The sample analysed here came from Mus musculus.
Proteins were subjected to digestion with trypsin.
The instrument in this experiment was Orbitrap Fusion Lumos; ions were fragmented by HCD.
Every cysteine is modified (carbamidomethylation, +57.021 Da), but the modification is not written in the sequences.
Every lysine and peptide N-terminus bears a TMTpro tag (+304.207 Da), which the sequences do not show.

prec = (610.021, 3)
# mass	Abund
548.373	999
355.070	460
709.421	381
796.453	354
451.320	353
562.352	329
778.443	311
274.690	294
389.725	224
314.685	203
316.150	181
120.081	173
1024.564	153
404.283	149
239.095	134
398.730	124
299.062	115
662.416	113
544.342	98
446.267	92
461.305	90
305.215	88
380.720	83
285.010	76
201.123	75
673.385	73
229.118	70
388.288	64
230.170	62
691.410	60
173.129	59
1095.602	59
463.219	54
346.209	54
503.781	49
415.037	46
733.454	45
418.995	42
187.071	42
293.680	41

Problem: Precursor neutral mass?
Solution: 1827.041 Da, which is the difference m/z − 1.00728 multiplied by 3.

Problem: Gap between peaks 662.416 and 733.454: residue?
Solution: The spacing comes out at 71.038. That corresponds to alanine (A), residue mass 71.037.

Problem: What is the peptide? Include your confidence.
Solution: VGTFSLDAANPK
Probability correct: 0.99

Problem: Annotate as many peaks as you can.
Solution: 548.373 (y2+) | 709.421 (b4+) | 796.453 (b5+) | 451.320 (y1+) | 562.352 (b3+) | 778.443 (b5-H2O+) | 274.690 (y2++) | 316.150 (internal-SLD) | 120.081 (imm. F) | 1024.564 (b7+) | 404.283 (b1+) | 662.416 (y3+) | 544.342 (b3-H2O+) | 461.305 (b2+) | 305.215 (whole tag) | 201.123 (internal-SL) | 229.118 (internal-LD) | 691.410 (b4-H2O+) | 173.129 (internal-SL-CO) | 1095.602 (b8+) | 463.219 (internal-FSLD) | 733.454 (y4+) | 187.071 (internal-DA)

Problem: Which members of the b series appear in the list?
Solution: b1, b2, b3, b4, b5, b7 and b8.

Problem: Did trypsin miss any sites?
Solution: Missed sites: 0.

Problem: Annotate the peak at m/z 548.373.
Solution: m/z 548.373 is identified as y2+, representing the last 2 residues (PK), charge 1+.